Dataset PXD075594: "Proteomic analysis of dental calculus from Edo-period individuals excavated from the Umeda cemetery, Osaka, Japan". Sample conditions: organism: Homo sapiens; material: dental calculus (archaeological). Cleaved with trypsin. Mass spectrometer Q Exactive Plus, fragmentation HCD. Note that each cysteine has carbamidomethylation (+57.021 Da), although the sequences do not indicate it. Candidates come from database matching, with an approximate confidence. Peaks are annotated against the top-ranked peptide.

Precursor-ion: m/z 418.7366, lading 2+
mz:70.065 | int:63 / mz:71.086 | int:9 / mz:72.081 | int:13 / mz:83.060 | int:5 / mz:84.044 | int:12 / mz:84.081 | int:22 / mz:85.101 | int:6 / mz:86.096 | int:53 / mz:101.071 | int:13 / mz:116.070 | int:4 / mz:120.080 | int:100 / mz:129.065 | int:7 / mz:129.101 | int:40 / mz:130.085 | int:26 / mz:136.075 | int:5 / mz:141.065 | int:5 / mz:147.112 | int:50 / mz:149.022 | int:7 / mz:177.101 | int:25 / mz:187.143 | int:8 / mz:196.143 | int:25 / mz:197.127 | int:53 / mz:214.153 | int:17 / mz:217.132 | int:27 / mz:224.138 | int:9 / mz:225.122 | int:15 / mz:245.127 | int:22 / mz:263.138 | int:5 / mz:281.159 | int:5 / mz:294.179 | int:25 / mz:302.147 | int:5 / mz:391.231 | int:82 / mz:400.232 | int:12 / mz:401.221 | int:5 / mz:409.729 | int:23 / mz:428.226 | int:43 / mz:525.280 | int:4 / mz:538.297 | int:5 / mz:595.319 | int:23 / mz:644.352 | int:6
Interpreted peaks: 147.112 = y1; 294.179 = y2; 391.231 = y3; 538.297 = y4; 595.319 = y5; 129.101 = y1-18; 130.085 = y1-17; 224.138 = b2-18; 225.122 = b2-17; 281.159 = b3-18; 428.226 = b4-18; 525.280 = b5-18; 101.071 = a1; 214.153 = a2; 409.729 = precursor-18^2; 217.132 = int. FP-28; 245.127 = int. FP; 302.147 = int. GFP; 70.065 = immonium P; 84.044 = immonium Q-17; 84.081 = immonium K-17; 86.096 = immonium L/I; 120.080 = immonium F
Rank 1: QLGFPFK
Conf.: 0.99
Other contenders: nothing close
Mods: none
Precursor error: -0.7 ppm
Explained intensity: 77%
Order not fixed by the main ion series: Q1-L2